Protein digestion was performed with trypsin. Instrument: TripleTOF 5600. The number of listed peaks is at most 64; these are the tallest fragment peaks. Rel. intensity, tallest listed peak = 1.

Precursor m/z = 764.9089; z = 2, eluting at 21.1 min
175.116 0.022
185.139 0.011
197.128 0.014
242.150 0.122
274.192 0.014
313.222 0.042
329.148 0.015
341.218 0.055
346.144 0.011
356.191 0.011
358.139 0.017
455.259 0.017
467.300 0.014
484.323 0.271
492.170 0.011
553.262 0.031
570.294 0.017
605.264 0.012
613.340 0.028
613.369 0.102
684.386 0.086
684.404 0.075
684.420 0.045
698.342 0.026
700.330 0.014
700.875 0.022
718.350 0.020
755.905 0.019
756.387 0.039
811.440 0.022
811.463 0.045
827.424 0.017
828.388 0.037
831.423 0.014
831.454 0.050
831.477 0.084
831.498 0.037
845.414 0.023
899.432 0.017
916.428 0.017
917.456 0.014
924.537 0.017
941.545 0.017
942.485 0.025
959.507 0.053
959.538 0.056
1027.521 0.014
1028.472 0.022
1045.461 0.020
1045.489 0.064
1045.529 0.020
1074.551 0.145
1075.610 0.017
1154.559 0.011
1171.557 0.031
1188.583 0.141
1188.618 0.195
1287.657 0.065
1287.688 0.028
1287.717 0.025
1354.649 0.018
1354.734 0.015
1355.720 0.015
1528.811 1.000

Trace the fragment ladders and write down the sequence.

Converting the precursor at m/z 764.9089 (2+) to neutral mass gives 1527.803 Da.

y ions, from the C-terminus, starting at water plus a proton (19.018):
y1 175.116: +156.098 = R
y2 274.192: +99.076 = V
y4 484.323: +210.131 = a gap consistent with L/I + P
y5 613.369: +129.046 = E
y6 684.404: +71.035 = A
y7 831.477: +147.073 = F
y8 959.538: +128.061 = Q
y9 1074.551: +115.013 = D
y11 1287.657: +213.106 = a gap consistent with G + R, or N + V
From the final y ion to the whole peptide (MH+): 241.15 = a gap consistent with L/I + Q

b-ion ladder, read starting at the N-terminus, from a single proton (1.007):
b? 242.150: +241.143 = a gap consistent with L/I + Q
b? 341.218: +99.068 = V
b? 455.259: +114.041 = N
b? 570.294: +115.035 = D
b? 698.342: +128.048 = Q
b? 845.414: +147.072 = F
b? 1045.489: +200.075 = a gap consistent with A + E

These steps get as far as (241.143 Da)VNDQFAE(210.131 Da)VR, leaving the gaps open.

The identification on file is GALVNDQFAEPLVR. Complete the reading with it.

241.143: GAL, 241.143 by calculation
210.131: PL, 210.137 by calculation
The whole peptide comes to 1527.805 Da, against 1527.803 measured.

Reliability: 0.99
Explained peaks: 175.116 [y1+], 274.192 [y2+], 484.323 [y4+], 613.369 [y5+], 684.404 [y6+], 831.477 [y7+], 959.538 [y8+], 1074.551 [y9+], 1188.618 [y10+], 1287.657 [y11+], 700.875 [y12++], 242.150 [b3+], 341.218 [b4+], 455.259 [b5+], 570.294 [b6+], 698.342 [b7+], 845.414 [b8+], 1045.489 [b10+], 467.300 [y4-NH3+], 1171.557 [y10-NH3+], 553.262 [b6-NH3+], 828.388 [b8-NH3+], 899.432 [b9-NH3+], 1028.472 [b10-NH3+], 313.222 [a4+], 755.905 [precursor-H2O++], 756.387 [precursor-NH3++], 1528.811 [precursor+]